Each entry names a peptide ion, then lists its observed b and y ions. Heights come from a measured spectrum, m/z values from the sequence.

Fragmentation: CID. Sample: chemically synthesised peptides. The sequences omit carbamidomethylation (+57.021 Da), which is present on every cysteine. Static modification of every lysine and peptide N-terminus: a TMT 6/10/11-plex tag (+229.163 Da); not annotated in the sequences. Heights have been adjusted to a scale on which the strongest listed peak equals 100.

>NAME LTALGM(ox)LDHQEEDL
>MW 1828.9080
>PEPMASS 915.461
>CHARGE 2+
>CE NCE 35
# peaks
[849.914,100] b(13) 2+
[792.400,46] b(12) 2+
[663.358,32] b(10) 2+
[727.879,32] b(11) 2+
[1060.591,22] b(8)
[770.332,17] y(6)
[1197.650,17] b(9)
[599.329,10] b(9) 2+
[628.423,10] b(4)
[515.339,7] b(3)
[685.445,7] b(5)
[832.480,7] b(6)
[885.358,7] y(7)
[945.564,7] b(7)
[633.273,5] y(5)
[1202.499,5] y(10)
[1487.668,5] y(13)
[444.302,2] b(2)
$$$$

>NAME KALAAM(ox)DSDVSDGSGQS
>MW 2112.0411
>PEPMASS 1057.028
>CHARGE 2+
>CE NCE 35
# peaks
[839.940,100] b(12) 2+
[1004.507,31] b(16) 2+
[1175.686,25] b(7)
[689.376,24] b(9) 2+
[842.586,18] b(4)
[911.966,16] b(14) 2+
[1377.745,16] b(9)
[1476.813,16] b(10)
[738.910,14] b(10) 2+
[771.549,14] b(3)
[913.624,14] b(5)
[587.428,10] b(1)
[637.242,8] y(7)
[658.465,8] b(2)
[868.451,8] b(13) 2+
[940.477,8] b(15) 2+
[736.311,6] y(8)
[782.426,6] b(11) 2+
[938.370,6] y(10)
[631.863,4] b(8) 2+
[1563.845,4] b(11)
[1678.872,4] b(12)
[550.210,2] y(6)
[1262.718,2] b(8)
[1271.469,2] y(13)
$$$$

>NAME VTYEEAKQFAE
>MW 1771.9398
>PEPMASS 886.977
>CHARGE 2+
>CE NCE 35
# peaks
[813.451,100] b(10) 2+
[777.932,92] b(9) 2+
[704.398,81] b(8) 2+
[640.369,36] b(7) 2+
[851.435,34] b(5)
[922.472,27] b(6)
[1444.716,23] y(10)
[722.392,18] b(4)
[1051.562,17] y(7)
[329.239,13] b(1)
[1180.605,11] y(8)
[1343.668,10] y(9)
[430.286,9] b(2)
[593.350,7] b(3)
[1279.730,4] b(7)
[1407.788,1] b(8)
$$$$

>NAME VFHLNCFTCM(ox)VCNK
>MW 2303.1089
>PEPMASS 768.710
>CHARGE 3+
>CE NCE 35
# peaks
[650.349,100] y(3)
[827.891,53] b(11) 2+
[749.418,36] y(4)
[778.357,36] b(10) 2+
[732.819,25] y(9) 2+
[490.319,20] y(2)
[726.450,19] b(4)
[500.765,18] b(6) 2+
[613.366,18] b(3)
[964.927,18] b(13) 2+
[574.300,17] b(7) 2+
[1056.484,17] y(6)
[704.839,16] b(9) 2+
[376.276,15] y(1)
[896.453,14] y(5)
[907.906,14] b(12) 2+
[1157.531,13] y(7)
[528.746,12] y(6) 2+
[840.493,12] b(5)
[624.823,11] b(8) 2+
[420.750,10] b(5) 2+
[1147.592,9] b(7)
[476.307,7] b(2)
[652.804,7] y(8) 2+
[1248.640,6] b(8)
[1000.524,5] b(6)
[307.187,4] b(3) 2+
[579.269,4] y(7) 2+
[329.239,3] b(1)
[363.729,3] b(4) 2+
[448.730,3] y(5) 2+
[846.382,3] y(11) 2+
[914.912,3] y(12) 2+
[1304.600,3] y(8)
[325.678,2] y(3) 2+
[375.212,2] y(4) 2+
[789.840,2] y(10) 2+
[988.446,2] y(13) 2+
[1464.630,2] y(9)
[1408.670,1] b(9)
$$$$

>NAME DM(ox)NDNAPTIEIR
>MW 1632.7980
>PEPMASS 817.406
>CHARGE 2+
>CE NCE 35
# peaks
[913.510,100] y(8)
[721.302,58] b(4)
[1346.610,34] b(10)
[288.203,30] y(2)
[906.382,27] b(6)
[728.430,23] y(6)
[799.467,17] y(7)
[345.197,15] b(1)
[1289.615,11] y(11)
[1459.694,8] b(11)
[1217.567,7] b(9)
[835.345,5] b(5)
[1028.537,5] y(9)
[1142.580,5] y(10)
[417.246,4] y(3)
[530.330,3] y(4)
[606.275,3] b(3)
[1104.483,3] b(8)
[400.237,2] y(7) 2+
[492.233,2] b(2)
[631.377,2] y(5)
$$$$